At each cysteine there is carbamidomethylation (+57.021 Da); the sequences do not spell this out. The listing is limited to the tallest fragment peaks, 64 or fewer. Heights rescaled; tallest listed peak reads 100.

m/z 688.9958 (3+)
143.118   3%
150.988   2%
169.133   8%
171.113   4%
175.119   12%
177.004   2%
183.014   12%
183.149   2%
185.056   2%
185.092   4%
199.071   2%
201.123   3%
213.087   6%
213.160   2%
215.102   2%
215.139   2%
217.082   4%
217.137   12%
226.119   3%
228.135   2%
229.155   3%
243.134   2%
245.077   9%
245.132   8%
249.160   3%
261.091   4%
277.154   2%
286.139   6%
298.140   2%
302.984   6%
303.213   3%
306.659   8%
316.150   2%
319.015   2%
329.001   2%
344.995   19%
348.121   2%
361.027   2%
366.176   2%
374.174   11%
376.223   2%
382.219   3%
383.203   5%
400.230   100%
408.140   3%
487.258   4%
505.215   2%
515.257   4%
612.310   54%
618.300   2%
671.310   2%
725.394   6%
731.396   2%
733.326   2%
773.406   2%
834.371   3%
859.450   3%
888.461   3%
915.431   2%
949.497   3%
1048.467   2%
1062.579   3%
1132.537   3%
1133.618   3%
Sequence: IMELMDTVDEYIPDPQR 0.99
Modifications: none | Chemical formula: C89H141N21O31S2 | Intensity explained: 74% | Precursor neutral mass: 2063.966 Da | Order not fixed by the main ion series: I1-M2, V8-D9, P15-Q16
Peak assignments:
175.119 → y1
185.092 → internal PD-CO
199.071 → internal DT-H2O
201.123 → internal TV
213.087 → internal PD
215.102 → internal VD
215.139 → internal EL-CO
217.082 → internal DT
217.137 → a2
226.119 → internal PQ
243.134 → internal EL
245.077 → internal DE
245.132 → b2
249.160 → internal YI-CO
261.091 → internal ME
277.154 → internal YI
298.140 → internal DTV-H2O
306.659 → y5(2+)
316.150 → internal DTV
348.121 → internal MDT
374.174 → b3
382.219 → y3-H2O
383.203 → y3-NH3
400.230 → y3
408.140 → internal DEY
487.258 → b4
505.215 → internal MELM
515.257 → y4
612.310 → y5
618.300 → b5
725.394 → y6
733.326 → b6
834.371 → b7
888.461 → y7
915.431 → b8-H2O
1048.467 → b9

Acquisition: The sample derives from Roseburia intestinalis L1-82. Conditions of this sample: strain: L1-82; genome: PRJNA30005; medium: YCFA with 0.5% acetylated galactoglucomannan; time: mid-exponential phase. The protease here was trypsin. The instrument was Q Exactive, and the fragmentation method was HCD.